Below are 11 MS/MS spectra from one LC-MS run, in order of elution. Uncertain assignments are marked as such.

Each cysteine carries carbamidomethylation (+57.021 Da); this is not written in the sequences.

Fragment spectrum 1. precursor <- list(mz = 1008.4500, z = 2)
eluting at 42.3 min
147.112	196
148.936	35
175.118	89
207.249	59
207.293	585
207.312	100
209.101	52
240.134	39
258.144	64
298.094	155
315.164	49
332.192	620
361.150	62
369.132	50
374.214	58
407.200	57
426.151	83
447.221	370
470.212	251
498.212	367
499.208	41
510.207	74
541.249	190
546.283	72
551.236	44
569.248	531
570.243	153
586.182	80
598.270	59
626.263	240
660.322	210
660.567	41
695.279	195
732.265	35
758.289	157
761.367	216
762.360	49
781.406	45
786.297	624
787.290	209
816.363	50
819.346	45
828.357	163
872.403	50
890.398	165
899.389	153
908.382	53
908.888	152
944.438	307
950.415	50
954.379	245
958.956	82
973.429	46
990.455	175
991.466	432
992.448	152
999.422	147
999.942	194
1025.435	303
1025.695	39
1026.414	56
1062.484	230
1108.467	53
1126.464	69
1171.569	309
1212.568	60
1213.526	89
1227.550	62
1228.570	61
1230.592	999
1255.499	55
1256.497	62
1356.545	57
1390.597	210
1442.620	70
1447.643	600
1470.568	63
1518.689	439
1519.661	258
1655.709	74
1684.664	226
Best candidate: SLCHAGCPAATETNVDGQK
Confidence: 99%
Alternatives: none
Peak assignments: [(147.11, "y1+"), (332.19, "y3+"), (447.22, "y4+"), (546.28, "y5+"), (660.32, "y6+"), (761.37, "y7+"), (890.40, "y8+"), (991.47, "y9+"), (1062.48, "y10+"), (1230.59, "y12+"), (1390.60, "y13+"), (1447.64, "y14+"), (1518.69, "y15+"), (1655.71, "y16+"), (828.36, "y16++"), (908.38, "y17++"), (361.15, "b3+"), (498.21, "b4+"), (569.25, "b5+"), (626.26, "b6+"), (786.30, "b7+"), (954.38, "b9+"), (1025.44, "b10+"), (1126.46, "b11+"), (1255.50, "b12+"), (1356.55, "b13+"), (1684.66, "b16+"), (258.14, "y2-NH3+"), (315.16, "y3-NH3+"), (872.40, "y8-H2O+"), (1212.57, "y12-H2O+"), (899.39, "y17-H2O++"), (551.24, "b5-H2O+"), (1108.47, "b11-H2O+"), (470.21, "a4+"), (541.25, "a5+"), (598.27, "a6+"), (999.42, "parent-H2O++"), (999.94, "parent-NH3++"), (209.10, "internal-HA"), (240.13, "internal-PAA"), (298.09, "internal-CH"), (369.13, "internal-CHA"), (426.15, "internal-CHAG"), (1256.50, "b12+ M+1")]

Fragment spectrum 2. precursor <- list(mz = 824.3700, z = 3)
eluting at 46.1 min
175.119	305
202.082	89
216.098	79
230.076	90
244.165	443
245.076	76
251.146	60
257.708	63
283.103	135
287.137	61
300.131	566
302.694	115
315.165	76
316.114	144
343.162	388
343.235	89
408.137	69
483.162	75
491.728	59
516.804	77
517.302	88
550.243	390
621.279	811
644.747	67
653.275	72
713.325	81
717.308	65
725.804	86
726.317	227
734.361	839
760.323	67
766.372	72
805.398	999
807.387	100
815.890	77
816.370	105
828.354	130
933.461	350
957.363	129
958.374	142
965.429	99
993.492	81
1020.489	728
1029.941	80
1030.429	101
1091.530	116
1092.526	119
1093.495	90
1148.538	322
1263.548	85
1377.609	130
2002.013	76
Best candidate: NGQIHYDHQNDGASQALASCQR selected as M+1
Confidence: 90%
Alternatives: none
Peak assignments: [(175.12, "y1+"), (550.24, "y4+"), (621.28, "y5+"), (734.36, "y6+"), (805.40, "y7+"), (933.46, "y8+"), (1020.49, "y9+"), (1091.53, "y10+"), (1148.54, "y11+"), (1377.61, "y13+"), (300.13, "b3+"), (713.33, "b6+"), (828.35, "b7+"), (965.43, "b8+"), (1093.50, "b9+"), (725.80, "b13++"), (283.10, "b3-NH3+"), (653.28, "b11-NH3++"), (717.31, "b13-NH3++"), (760.32, "b14-H2O++"), (202.08, "internal-ND-CO"), (216.10, "internal-SQ"), (230.08, "internal-ND"), (287.14, "internal-ASQ"), (1092.53, "y10+ M+1")]

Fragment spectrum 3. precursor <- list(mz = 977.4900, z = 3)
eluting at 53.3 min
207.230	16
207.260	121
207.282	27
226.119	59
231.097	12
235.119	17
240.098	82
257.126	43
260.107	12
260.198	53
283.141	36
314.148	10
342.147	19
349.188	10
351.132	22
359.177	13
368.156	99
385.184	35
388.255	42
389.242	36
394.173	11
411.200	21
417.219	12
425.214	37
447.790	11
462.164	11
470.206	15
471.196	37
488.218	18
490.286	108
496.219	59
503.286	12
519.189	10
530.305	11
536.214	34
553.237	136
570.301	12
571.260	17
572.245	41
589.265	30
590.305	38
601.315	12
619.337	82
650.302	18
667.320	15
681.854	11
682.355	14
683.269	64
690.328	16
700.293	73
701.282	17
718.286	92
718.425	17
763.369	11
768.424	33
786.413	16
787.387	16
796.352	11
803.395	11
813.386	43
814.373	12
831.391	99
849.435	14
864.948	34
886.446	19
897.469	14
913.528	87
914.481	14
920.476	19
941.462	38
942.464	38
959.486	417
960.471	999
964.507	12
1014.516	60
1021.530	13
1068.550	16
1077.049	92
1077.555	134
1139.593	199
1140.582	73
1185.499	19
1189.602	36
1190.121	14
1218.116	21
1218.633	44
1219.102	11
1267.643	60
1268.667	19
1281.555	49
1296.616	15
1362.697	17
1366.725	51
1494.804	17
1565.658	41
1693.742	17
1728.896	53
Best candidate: [Gln->pyro-Glu]-QQQQGPQPQAQPHQVQPQQQQLQNR
Confidence: 99%
Alternatives: none
Peak assignments: [(417.22, "y3+"), (530.31, "y4+"), (786.41, "y6+"), (914.48, "y7+"), (1139.59, "y9+"), (570.30, "y9++"), (1267.64, "y10+"), (1366.73, "y11+"), (1494.80, "y12+"), (1728.90, "y14+"), (864.95, "y14++"), (964.51, "y16++"), (1077.05, "y18++"), (1189.60, "y20++"), (1218.12, "y21++"), (240.10, "b2+"), (368.16, "b3+"), (496.22, "b4+"), (553.24, "b5+"), (650.30, "b6+"), (897.47, "y7-NH3+"), (920.48, "y15-NH3++"), (1068.55, "y18-NH3++"), (351.13, "b3-NH3+"), (536.21, "b5-NH3+"), (283.14, "internal-QGP"), (314.15, "internal-QQG"), (385.18, "internal-QQQ"), (411.20, "internal-QQGP"), (425.21, "internal-QPQA"), (590.31, "internal-PHQVQ"), (1077.56, "y18++ M+1")]

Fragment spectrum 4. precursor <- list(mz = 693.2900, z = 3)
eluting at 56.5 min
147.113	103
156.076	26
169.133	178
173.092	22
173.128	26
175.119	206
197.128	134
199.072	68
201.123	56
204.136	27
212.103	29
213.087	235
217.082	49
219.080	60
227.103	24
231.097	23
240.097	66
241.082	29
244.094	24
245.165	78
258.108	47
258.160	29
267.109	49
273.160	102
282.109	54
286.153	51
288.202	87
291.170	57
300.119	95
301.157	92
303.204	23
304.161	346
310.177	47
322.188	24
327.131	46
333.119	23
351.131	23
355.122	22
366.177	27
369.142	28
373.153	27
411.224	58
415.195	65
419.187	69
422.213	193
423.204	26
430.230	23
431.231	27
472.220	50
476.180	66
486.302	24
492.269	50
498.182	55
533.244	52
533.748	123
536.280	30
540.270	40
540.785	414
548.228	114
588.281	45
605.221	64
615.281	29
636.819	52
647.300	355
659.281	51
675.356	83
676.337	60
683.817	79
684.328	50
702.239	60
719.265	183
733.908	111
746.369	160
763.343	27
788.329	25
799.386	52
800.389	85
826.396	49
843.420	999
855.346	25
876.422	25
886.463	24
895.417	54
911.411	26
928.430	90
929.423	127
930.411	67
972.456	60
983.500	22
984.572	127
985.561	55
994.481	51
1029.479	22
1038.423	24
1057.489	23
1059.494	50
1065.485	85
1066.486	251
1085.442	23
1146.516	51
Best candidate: MSEQENPDSSEPVVEDER selected as M+1
Confidence: 75%
Alternatives: MSEQEN[Deamidated]PDSSEPVVEDER (confidence 15%)
The 1 Da shift has two readings: isotope or deamidation.
Peak assignments for the first candidate: [(175.12, "y1+"), (304.16, "y2+"), (419.19, "y3+"), (548.23, "y4+"), (647.30, "y5+"), (746.37, "y6+"), (843.42, "y7+"), (422.21, "y7++"), (972.46, "y8+"), (1059.49, "y9+"), (1146.52, "y10+"), (219.08, "b2+"), (476.18, "b4+"), (605.22, "b5+"), (719.27, "b6+"), (286.15, "y2-H2O+"), (826.40, "y7-NH3+"), (702.24, "b6-NH3+"), (282.11, "internal-PDS-H2O"), (300.12, "internal-PDS"), (327.13, "internal-NPD")]

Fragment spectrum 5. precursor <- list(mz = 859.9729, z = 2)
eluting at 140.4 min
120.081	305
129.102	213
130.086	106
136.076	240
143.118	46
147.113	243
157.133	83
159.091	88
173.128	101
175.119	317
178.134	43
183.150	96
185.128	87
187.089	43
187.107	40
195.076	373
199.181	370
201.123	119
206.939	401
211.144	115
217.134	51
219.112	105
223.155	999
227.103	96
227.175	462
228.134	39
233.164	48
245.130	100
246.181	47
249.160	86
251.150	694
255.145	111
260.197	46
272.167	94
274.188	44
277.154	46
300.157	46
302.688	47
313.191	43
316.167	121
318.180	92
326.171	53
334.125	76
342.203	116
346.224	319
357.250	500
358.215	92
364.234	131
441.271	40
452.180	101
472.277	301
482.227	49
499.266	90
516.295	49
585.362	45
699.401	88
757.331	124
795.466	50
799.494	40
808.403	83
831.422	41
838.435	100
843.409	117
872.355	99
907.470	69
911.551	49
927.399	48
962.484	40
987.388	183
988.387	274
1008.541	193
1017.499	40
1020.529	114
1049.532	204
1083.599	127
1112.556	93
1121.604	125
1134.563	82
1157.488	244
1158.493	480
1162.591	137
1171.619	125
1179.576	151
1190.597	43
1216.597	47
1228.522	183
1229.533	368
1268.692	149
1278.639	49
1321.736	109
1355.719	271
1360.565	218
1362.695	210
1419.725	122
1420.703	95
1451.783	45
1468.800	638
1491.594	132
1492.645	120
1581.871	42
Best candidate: HILSGQGDVLNIDPLK
Confidence: 99%
Alternatives: none
Peak assignments: [(147.11, "y1+"), (260.20, "y2+"), (357.25, "y3+"), (472.28, "y4+"), (585.36, "y5+"), (699.40, "y6+"), (911.55, "y8+"), (1083.60, "y10+"), (1268.69, "y12+"), (1355.72, "y13+"), (1468.80, "y14+"), (1581.87, "y15+"), (251.15, "b2+"), (364.23, "b3+"), (808.40, "b8+"), (907.47, "b9+"), (1020.53, "b10+"), (1362.70, "b13+"), (129.10, "y1-H2O+"), (130.09, "y1-NH3+"), (795.47, "y7-NH3+"), (1451.78, "y14-NH3+"), (346.22, "b3-H2O+"), (223.16, "a2+"), (326.17, "internal-IDP")]

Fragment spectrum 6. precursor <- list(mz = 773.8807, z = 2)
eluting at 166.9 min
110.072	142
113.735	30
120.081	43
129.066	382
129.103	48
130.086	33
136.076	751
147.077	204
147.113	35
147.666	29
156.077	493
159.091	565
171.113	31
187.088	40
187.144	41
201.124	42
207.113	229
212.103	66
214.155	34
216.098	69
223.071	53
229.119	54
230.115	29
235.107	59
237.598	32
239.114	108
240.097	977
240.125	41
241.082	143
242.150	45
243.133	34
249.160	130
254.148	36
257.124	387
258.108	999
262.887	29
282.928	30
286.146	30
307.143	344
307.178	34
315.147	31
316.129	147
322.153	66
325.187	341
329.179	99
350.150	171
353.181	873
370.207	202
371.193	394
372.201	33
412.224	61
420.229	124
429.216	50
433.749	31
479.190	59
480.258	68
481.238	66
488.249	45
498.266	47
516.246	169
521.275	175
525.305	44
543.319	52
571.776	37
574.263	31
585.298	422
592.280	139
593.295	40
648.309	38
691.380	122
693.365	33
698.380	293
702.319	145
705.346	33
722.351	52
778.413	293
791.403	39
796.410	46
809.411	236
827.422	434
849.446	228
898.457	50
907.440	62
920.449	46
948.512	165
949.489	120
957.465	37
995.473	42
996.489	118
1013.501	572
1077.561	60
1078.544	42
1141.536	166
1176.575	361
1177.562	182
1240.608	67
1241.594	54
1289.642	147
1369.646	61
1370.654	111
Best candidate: Q[Deamidated]QLYWELSQLTH
Confidence: 95%
Alternatives: none
Peak assignments: [(156.08, "y1+"), (257.12, "y2+"), (370.21, "y3+"), (498.27, "y4+"), (585.30, "y5+"), (698.38, "y6+"), (827.42, "y7+"), (1013.50, "y8+"), (1176.58, "y9+"), (1289.64, "y10+"), (258.11, "b2+"), (371.19, "b3+"), (1177.56, "b9+"), (239.11, "y2-H2O+"), (480.26, "y4-H2O+"), (481.24, "y4-NH3+"), (809.41, "y7-H2O+"), (996.49, "y8-NH3+"), (240.10, "b2-H2O+"), (241.08, "b2-NH3+"), (353.18, "b3-H2O+"), (516.25, "b4-H2O+"), (702.32, "b5-H2O+"), (230.12, "a2+"), (201.12, "internal-LS"), (214.16, "internal-QL-CO"), (216.10, "internal-SQ"), (242.15, "internal-QL"), (243.13, "internal-EL"), (316.13, "internal-WE"), (322.15, "internal-YW-CO"), (329.18, "internal-LSQ"), (350.15, "internal-YW"), (429.22, "internal-WEL"), (479.19, "internal-YWE"), (592.28, "internal-LYWE"), (110.07, "Imm-H"), (136.08, "Imm-Y"), (159.09, "Imm-W")]

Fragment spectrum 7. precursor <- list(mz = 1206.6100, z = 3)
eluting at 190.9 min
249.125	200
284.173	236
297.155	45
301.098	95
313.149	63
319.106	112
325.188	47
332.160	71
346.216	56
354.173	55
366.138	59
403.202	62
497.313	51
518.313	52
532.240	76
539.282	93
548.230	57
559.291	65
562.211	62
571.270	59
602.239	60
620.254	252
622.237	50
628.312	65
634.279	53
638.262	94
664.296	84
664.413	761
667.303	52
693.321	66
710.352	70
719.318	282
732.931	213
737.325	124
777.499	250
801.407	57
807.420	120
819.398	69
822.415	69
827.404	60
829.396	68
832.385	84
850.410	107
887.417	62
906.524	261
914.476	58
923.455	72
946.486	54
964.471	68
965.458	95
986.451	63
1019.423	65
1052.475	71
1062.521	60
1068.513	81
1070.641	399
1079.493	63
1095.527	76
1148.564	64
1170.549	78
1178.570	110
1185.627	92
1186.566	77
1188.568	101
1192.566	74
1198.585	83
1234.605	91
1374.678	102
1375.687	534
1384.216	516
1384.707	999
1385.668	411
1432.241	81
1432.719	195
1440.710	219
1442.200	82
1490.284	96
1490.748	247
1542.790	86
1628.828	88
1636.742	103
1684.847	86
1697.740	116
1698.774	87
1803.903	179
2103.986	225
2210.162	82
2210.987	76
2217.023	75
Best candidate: GCTFTAVIPTNVFGPHDNFNIEDGHVLPGLIHK selected as M+1
Confidence: 70%
Alternatives: GCTFTAVIPTN[Deamidated]VFGPHDNFNIEDGHVLPGLIHK (confidence 5%); GCTFTAVIPTNVFGPHDN[Deamidated]FNIEDGHVLPGLIHK (confidence 5%)
Peak assignments for the first candidate: [(284.17, "y2+"), (664.41, "y6+"), (777.50, "y7+"), (1070.64, "y10+"), (1384.22, "y25++"), (1490.28, "y27++"), (319.11, "b3+"), (638.26, "b6+"), (737.33, "b7+"), (850.41, "b8+"), (1095.53, "b20++"), (1375.69, "y25-NH3++"), (1432.24, "y26-NH3++"), (301.10, "b3-H2O+"), (620.25, "b6-H2O+"), (719.32, "b7-H2O+"), (822.42, "a8+"), (313.15, "internal-PTN"), (559.29, "internal-PTNVF"), (1384.71, "y25++ M+1")]

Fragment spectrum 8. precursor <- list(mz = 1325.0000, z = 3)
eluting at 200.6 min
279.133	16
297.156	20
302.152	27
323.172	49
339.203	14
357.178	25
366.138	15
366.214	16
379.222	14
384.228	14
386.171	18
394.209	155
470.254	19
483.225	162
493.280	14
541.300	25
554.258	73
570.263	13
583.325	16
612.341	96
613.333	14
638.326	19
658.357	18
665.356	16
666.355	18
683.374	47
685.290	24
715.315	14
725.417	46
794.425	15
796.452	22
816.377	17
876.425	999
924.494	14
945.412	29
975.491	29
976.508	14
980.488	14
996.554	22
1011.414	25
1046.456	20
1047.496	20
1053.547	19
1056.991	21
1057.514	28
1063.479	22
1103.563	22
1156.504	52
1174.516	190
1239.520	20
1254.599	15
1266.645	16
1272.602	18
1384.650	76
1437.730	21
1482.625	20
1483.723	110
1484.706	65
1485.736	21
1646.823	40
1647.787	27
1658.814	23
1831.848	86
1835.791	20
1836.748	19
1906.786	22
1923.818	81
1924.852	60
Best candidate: KEEEQATETQPIVYGQPQLMLTAGPSVAVPPQAPFGY selected as M+1
Confidence: 90%
Alternatives: none
Peak assignments: [(386.17, "y3+"), (483.23, "y4+"), (554.26, "y5+"), (876.43, "y8+"), (975.49, "y9+"), (715.32, "b6+"), (816.38, "b7+"), (945.41, "b8+"), (1046.46, "b9+"), (1174.52, "b10+"), (1384.65, "b12+"), (1483.72, "b13+"), (1831.85, "b16+"), (1156.50, "b10-H2O+"), (297.16, "internal-PQA"), (302.15, "internal-PFG"), (323.17, "internal-PPQ"), (339.20, "internal-QPI"), (394.21, "internal-PPQA"), (583.33, "internal-PQLML"), (638.33, "internal-PPQAPF"), (658.36, "internal-PIVYGQ")]
Likely also present: VEQIAAIAQELNELDYYDSHNVN (2+, m/z 1324.63): b3+ 357.18, b5+ 541.30, y5+ 570.26, y6+ 685.29, b7+ 725.42, b8+ 796.45, y8+ 1011.41, b10+ 1053.55, y10+ 1239.52, y16+ 1923.82

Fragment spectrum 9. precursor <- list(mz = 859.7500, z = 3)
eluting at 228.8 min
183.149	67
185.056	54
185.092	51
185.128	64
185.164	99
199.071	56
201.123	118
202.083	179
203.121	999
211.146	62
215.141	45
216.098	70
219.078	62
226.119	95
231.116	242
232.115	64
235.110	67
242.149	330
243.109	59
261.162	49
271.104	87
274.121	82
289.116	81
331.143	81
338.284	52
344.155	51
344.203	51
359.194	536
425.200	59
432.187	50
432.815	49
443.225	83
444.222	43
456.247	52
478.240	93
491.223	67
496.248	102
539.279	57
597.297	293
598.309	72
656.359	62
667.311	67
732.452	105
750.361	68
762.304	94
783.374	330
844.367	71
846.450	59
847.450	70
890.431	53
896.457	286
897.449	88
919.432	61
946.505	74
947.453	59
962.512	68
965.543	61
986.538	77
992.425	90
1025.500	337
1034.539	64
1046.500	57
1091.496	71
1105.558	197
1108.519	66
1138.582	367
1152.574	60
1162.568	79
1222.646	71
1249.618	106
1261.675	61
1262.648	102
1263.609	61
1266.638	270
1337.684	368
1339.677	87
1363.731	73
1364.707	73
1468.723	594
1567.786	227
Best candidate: VMSNSFTNQVMAQIELWTHPDK selected as M+1
Confidence: 90%
Alternatives: none
Peak assignments: [(359.19, "y3+"), (496.25, "y4+"), (597.30, "y5+"), (783.37, "y6+"), (896.46, "y7+"), (1025.50, "y8+"), (1138.58, "y9+"), (1266.64, "y10+"), (1337.68, "y11+"), (1468.72, "y12+"), (1567.79, "y13+"), (231.12, "b2+"), (432.19, "b4+"), (1108.52, "b10+"), (478.24, "y4-H2O+"), (1249.62, "y10-NH3+"), (947.45, "y16-NH3++"), (992.43, "b9-NH3+"), (203.12, "a2+"), (202.08, "internal-SN"), (216.10, "internal-TN"), (219.08, "internal-MS"), (242.15, "internal-QI"), (243.11, "internal-NQ"), (331.14, "internal-MAQ"), (344.16, "internal-TNQ"), (443.23, "internal-TNQV"), (444.22, "internal-MAQI"), (491.22, "internal-FTNQ")]

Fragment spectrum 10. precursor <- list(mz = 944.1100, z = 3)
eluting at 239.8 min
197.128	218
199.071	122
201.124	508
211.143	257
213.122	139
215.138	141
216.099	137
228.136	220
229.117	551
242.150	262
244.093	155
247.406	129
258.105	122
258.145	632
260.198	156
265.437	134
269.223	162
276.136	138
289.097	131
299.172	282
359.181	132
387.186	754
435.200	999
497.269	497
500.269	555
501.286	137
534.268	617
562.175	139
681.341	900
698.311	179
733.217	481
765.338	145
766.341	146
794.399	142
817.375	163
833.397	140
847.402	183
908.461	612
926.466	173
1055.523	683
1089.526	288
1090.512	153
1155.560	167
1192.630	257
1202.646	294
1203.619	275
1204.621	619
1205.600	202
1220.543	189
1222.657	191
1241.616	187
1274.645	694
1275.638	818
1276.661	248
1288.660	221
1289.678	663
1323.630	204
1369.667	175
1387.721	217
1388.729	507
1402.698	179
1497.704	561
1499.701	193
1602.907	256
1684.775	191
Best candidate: SAVEILDDDN[Deamidated]FLGAENAFNLFVCQK
Confidence: 85%
Alternatives: SAVEILDDDNFLGAENAFNLFVCQK selected as M+1 (confidence 5%)
The 1 Da shift has two readings: isotope or deamidation.
Peak assignments for the first candidate: [(435.20, "y3+"), (534.27, "y4+"), (681.34, "y5+"), (908.46, "y7+"), (1055.52, "y8+"), (1369.67, "y11+"), (1497.70, "y13+"), (258.15, "b3+"), (387.19, "b4+"), (500.27, "b5+"), (1220.54, "b11+"), (242.15, "internal-LGA")]

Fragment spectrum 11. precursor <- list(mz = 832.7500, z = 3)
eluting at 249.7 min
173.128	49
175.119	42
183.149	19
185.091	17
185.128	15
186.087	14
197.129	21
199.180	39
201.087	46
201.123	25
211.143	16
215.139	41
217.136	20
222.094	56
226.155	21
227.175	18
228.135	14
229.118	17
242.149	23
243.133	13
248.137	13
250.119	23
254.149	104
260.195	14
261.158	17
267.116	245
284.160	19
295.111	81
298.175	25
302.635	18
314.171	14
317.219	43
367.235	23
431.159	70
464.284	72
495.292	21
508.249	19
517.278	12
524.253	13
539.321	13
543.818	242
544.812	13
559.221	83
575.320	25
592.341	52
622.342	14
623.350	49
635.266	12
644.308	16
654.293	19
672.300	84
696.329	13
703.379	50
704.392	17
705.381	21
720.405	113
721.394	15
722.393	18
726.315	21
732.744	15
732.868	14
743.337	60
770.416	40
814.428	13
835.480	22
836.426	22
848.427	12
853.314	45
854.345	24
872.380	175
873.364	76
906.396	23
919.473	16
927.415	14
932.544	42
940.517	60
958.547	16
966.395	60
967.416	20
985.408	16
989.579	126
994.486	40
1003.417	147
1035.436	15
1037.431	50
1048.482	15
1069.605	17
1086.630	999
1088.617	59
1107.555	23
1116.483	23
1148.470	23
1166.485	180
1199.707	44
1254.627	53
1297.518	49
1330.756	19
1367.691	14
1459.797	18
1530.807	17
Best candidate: MYPSMDQLAEMLPGVLQQFGLK
Confidence: 99%
Alternatives: none
Peak assignments: [(260.20, "y2+"), (317.22, "y3+"), (464.28, "y4+"), (592.34, "y5+"), (720.41, "y6+"), (932.54, "y8+"), (989.58, "y9+"), (495.29, "y9++"), (1086.63, "y10+"), (543.82, "y10++"), (1199.71, "y11+"), (1330.76, "y12+"), (1459.80, "y13+"), (1530.81, "y14+"), (295.11, "b2+"), (853.31, "b7+"), (966.40, "b8+"), (1037.43, "b9+"), (1166.49, "b10+"), (1297.52, "b11+"), (575.32, "y5-NH3+"), (703.38, "y6-NH3+"), (1069.61, "y10-NH3+"), (721.39, "y13-H2O++"), (1148.47, "b10-H2O+"), (267.12, "a2+"), (183.15, "internal-LP-CO"), (185.09, "internal-PS"), (185.13, "internal-LA"), (201.09, "internal-AE"), (211.14, "internal-LP"), (242.15, "internal-QL"), (254.15, "internal-PGV"), (314.17, "internal-LAE"), (367.24, "internal-LPGV"), (431.16, "internal-PSMD"), (517.28, "internal-LQQF"), (623.35, "internal-PGVLQQ"), (672.30, "internal-PSMDQL")]

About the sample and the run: Sampled organism(s): Homo sapiens. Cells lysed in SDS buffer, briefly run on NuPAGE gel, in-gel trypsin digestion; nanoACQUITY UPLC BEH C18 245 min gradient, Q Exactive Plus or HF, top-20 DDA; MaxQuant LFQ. Conditions of this sample: strain: OVISE; material: cultured cells; genotype: ARID1A mutant with tet-inducible wild-type ARID1A; treatment: doxycycline (ARID1A induction); dose: 1 µg/ml; time: 96 h; medium: RPMI 1640 with 10% fetal calf serum. Fragmentation technique: HCD.